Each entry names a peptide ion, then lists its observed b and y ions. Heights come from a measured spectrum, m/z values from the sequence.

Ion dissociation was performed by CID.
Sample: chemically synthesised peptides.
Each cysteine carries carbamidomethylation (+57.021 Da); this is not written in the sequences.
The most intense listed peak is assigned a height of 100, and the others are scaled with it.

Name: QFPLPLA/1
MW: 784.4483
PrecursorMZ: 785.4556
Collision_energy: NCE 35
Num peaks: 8
276.134 3 b2
300.192 53 y3
373.187 5 b3
486.271 25 b4
510.329 100 y5
583.324 5 b5
657.397 4 y6
696.408 20 b6

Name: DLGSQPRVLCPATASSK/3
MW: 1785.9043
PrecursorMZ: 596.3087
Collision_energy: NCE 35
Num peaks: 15
229.118 7 b2
286.140 2 b3
331.179 4 y7^2+
373.172 2 b4
411.195 3 y8^2+
483.772 4 b9^2+
493.262 1 y5
501.230 6 b5
564.299 14 y6
643.848 22 y12^2+
661.352 13 y7
707.877 9 y13^2+
751.393 8 y14^2+
779.904 100 y15^2+
821.382 4 y8

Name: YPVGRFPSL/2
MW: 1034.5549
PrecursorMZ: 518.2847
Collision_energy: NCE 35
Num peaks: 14
261.123 11 b2
316.187 4 y3
360.192 7 b3
388.227 8 y7^2+
409.221 3 b7^2+
436.753 100 y8^2+
452.737 9 b8^2+
463.255 2 y4
573.314 2 b5
619.356 1 y5
676.378 34 y6
720.383 6 b6
775.446 36 y7
872.499 5 y8

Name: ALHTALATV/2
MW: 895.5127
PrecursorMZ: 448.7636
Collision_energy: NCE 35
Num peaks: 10
219.134 38 y2
290.171 10 y3
322.187 2 b3
390.224 100 b8^2+
403.255 2 y4
494.272 4 b5
575.340 2 y6
607.356 23 b6
678.393 60 b7
779.441 64 b8

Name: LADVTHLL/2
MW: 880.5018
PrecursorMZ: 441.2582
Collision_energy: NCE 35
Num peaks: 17
132.102 2 y1
185.128 29 b2
245.186 3 y2
300.155 14 b3
319.169 1 b6^2+
349.198 1 y6^2+
375.711 11 b7^2+
382.245 5 y3
384.716 3 y7^2+
399.224 10 b4
483.293 25 y4
500.271 2 b5
582.361 14 y5
637.330 5 b6
697.388 100 y6
750.414 8 b7
768.425 13 y7

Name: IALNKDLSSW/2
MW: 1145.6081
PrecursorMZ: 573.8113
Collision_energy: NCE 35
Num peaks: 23
185.128 27 b2
205.097 50 y1
292.129 37 y2
298.213 17 b3
328.192 10 b6^2+
379.161 27 y3
384.734 13 b7^2+
412.255 10 b4
428.250 13 b8^2+
471.766 20 b9^2+
481.751 80 y8^2+
492.245 20 y4
517.269 27 y9^2+
540.350 23 b5
607.272 13 y5
655.377 7 b6
735.367 30 y6
768.461 60 b7
849.410 60 y7
855.493 70 b8
942.525 90 b9
962.494 100 y8
1033.531 13 y9

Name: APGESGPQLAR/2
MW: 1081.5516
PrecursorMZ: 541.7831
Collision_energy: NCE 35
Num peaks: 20
169.097 2 b2
175.119 2 y1
226.119 2 b3
246.156 5 y2
292.679 2 y5^2+
355.161 15 b4
359.240 5 y3
364.706 3 y7^2+
442.193 5 b5
457.738 1 y9^2+
499.215 4 b6
506.265 100 y10^2+
584.352 13 y5
641.373 24 y6
724.326 1 b8
728.405 43 y7
837.410 3 b9
857.448 5 y8
908.447 3 b10
914.469 24 y9

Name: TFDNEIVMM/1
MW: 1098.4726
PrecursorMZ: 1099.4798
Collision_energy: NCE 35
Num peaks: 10
364.150 2 b3
380.167 2 y3
478.193 4 b4
493.251 3 y4
607.236 18 b5
720.320 44 b6
736.337 4 y6
819.388 87 b7
851.364 2 y7
950.429 100 b8

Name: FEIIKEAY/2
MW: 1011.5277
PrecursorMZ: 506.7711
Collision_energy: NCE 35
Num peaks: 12
182.081 10 y1
253.118 2 y2
277.118 66 b2
368.716 3 y6^2+
390.202 23 b3
416.234 3 b7^2+
510.256 5 y4
623.340 42 y5
736.424 100 y6
760.424 3 b6
831.461 22 b7
865.467 3 y7

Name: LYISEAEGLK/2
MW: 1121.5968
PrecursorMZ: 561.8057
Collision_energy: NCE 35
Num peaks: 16
277.155 52 b2
317.218 4 y3
390.239 13 b3
423.732 6 y8^2+
446.261 4 y4
477.271 4 b4
505.264 3 y9^2+
517.298 10 y5
606.313 3 b5
646.341 9 y6
677.350 2 b6
733.373 61 y7
806.393 3 b7
846.457 100 y8
976.499 4 b9
1009.520 3 y9